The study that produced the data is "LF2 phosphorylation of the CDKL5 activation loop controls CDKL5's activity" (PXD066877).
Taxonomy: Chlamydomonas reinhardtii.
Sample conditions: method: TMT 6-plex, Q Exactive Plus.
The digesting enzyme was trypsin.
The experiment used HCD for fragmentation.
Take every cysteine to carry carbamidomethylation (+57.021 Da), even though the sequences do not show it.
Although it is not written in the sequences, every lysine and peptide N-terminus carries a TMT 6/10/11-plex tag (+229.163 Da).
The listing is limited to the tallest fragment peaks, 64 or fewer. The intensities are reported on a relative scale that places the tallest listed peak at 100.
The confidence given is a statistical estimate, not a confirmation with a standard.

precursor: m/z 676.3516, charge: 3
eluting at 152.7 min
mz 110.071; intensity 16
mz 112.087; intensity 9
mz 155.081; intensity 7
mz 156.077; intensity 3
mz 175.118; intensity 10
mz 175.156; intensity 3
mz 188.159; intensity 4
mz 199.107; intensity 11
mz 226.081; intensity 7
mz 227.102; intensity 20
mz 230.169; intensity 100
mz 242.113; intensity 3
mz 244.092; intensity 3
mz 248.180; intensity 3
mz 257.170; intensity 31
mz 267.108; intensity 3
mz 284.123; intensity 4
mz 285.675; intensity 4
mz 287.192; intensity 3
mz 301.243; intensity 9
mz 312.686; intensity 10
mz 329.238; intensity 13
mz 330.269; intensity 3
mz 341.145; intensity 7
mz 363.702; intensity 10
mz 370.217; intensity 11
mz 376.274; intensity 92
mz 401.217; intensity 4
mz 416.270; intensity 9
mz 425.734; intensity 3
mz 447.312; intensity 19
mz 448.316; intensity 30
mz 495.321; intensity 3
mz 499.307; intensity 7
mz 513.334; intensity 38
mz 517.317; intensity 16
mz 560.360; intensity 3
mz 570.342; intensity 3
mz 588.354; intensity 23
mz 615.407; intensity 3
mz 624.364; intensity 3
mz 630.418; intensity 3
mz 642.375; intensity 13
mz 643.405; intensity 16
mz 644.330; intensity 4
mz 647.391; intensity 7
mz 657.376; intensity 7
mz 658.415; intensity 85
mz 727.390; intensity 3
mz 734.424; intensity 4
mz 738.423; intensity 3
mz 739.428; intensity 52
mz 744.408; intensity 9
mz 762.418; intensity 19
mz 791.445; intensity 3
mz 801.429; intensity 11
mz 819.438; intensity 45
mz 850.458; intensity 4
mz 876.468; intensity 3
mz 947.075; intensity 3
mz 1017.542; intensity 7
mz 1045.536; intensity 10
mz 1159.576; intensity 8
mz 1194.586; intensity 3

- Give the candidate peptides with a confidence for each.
  VSTASSGPENEPEHK - 0.99

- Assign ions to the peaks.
  110.071 -> immonium H, 155.081 -> int. GP, 199.107 -> int. PE-28, 226.081 -> int. EN-18, 227.102 -> int. PE, 230.169 -> intact tag, 242.113 -> int. SGP, 244.092 -> int. EN, 257.170 -> y2^2, 267.108 -> int. EH, 284.123 -> int. GPE, 301.243 -> a1, 312.686 -> y3-18^2, 329.238 -> b1, 341.145 -> int. PEN, 370.217 -> y4^2, 376.274 -> y1, 416.270 -> b2, 425.734 -> y5-18^2, 495.321 -> y2-18, 499.307 -> b3-18, 513.334 -> y2, 517.317 -> b3, 560.360 -> a4, 570.342 -> b4-18, 588.354 -> b4, 624.364 -> y3-18, 642.375 -> y3, 657.376 -> b5-18, 734.424 -> a6, 739.428 -> y4, 744.408 -> b6-18, 762.418 -> b6, 791.445 -> a7, 801.429 -> b7-18, 819.438 -> b7, 850.458 -> y5-18, 1017.542 -> a9, 1045.536 -> b9, 1159.576 -> b10

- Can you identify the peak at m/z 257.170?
  m/z 257.170 is identified as y2^2, representing the last 2 residues (HK), charge 2+.

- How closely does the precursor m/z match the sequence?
  The calculated value is m/z 676.3530, and the resulting error is -2.1 ppm.

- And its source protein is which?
  Protein kinase domain-containing protein (CHLRE_17g739250v5, A0A2K3CRL8), residues 58 to 72.